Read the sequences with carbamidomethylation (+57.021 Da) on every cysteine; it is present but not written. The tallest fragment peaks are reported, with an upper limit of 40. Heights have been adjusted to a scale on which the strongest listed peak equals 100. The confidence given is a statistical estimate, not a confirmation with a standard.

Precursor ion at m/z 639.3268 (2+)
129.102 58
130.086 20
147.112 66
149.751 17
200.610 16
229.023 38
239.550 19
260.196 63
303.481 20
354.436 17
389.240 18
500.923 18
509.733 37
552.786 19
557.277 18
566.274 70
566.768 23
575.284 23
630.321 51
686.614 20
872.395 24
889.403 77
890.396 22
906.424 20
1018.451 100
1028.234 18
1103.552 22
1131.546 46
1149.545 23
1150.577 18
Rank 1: KKDRDMDELK (confidence 98%)
Modifications: none; Precursor error: -4.3 ppm; Explained intensity: 76%; From protein: Sodium/potassium-transporting ATPase subunit alpha-1 (ATP1A1, P05023); Protein positions: 27-36; Organism: Homo sapiens; Order not shown by the fragments: K2-D3, R4-D7
Marked peaks:
129.102,y1-H2O
130.086,y1-NH3
147.112,y1
260.196,y2
389.240,y3
509.733,b8++
557.277,b9-H2O++
566.274,b9++
566.768,y9-NH3++
575.284,y9++
630.321,precursor-H2O++
872.395,b7-NH3
889.403,b7
906.424,y7
1018.451,b8
1103.552,a9
1131.546,b9
1149.545,y9

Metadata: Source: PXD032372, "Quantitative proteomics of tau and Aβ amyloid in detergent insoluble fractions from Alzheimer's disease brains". Organism of origin: Homo sapiens. Protein digestion was performed with Lys-N. MS instrument: Orbitrap Eclipse | fragmentation: HCD.